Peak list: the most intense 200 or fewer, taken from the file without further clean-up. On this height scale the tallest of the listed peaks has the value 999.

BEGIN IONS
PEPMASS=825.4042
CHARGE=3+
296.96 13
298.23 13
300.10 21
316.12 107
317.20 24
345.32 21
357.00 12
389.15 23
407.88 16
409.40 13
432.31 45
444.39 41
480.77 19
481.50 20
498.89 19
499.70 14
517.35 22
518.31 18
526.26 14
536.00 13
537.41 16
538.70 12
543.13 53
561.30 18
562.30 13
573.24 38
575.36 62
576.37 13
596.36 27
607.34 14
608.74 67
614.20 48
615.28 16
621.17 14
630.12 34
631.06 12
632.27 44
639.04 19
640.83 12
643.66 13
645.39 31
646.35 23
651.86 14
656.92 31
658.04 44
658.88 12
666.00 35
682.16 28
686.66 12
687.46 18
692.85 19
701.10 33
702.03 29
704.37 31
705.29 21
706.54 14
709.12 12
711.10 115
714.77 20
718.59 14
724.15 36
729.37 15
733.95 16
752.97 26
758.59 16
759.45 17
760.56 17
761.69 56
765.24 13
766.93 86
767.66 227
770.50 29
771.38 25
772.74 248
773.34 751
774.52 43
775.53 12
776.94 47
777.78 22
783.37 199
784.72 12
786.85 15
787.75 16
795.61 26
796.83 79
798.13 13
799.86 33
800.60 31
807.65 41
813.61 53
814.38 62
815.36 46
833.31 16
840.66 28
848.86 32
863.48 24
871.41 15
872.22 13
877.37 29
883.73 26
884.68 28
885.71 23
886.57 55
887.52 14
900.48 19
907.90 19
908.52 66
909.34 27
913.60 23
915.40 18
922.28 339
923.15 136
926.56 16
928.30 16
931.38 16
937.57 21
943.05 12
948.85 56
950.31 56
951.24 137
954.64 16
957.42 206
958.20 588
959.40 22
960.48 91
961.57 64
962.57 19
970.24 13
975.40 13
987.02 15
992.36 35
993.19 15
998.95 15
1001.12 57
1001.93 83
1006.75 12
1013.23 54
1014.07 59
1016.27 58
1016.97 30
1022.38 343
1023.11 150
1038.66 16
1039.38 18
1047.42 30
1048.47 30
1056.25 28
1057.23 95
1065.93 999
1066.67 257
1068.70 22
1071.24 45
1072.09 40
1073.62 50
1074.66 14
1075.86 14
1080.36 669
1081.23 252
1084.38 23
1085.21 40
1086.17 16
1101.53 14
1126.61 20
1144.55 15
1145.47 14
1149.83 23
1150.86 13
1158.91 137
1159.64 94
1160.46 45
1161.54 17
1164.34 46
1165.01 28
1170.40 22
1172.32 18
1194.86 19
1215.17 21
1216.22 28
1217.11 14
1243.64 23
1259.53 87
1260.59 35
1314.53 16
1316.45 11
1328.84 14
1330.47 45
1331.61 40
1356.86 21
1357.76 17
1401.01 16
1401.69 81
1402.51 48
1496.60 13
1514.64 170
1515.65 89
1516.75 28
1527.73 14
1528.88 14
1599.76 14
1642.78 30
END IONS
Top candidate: SAWSEAYDHLVAAIKQEMKPAE
Posterior probability: 99%
Chemical formula: C110H168N28O35S
Mass error: -1.6 ppm
Matched intensity: 41%
Protein's organism: Oryza sativa
Measured neutral mass: 2473.191 Da
Peak assignments:
316.12,y3
575.36,y5
704.37,y6
960.48,y8
1073.62,y9
783.37,y14^2
922.28,y16^2
957.42,y17^2
1022.38,y18^2
1065.93,y19^2
711.10,y19^3
1158.91,y20^2
772.74,y20^3
632.27,b6
1047.42,b9
1259.53,b11
1330.47,b12
1401.69,b13
1514.64,b14
1642.78,b15
1080.36,b19^2
814.38,y7-18
766.93,y20-18^3
614.20,b6-18
576.37,y5 isotope
615.28,b6-18 isotope
961.57,y8 isotope
1074.66,y9 isotope
1260.59,b11 isotope
1331.61,b12 isotope
1402.51,b13 isotope
1515.65,b14 isotope

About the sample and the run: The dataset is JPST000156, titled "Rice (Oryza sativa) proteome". Biological source: Oryza sativa. Conditions of this sample: material: undifferentiated cultured cells; extract: tryptic digest. The digesting enzyme was trypsin. Acquisition was done on LTQ Orbitrap. Fragment m/z values are accurate only to about 0.5.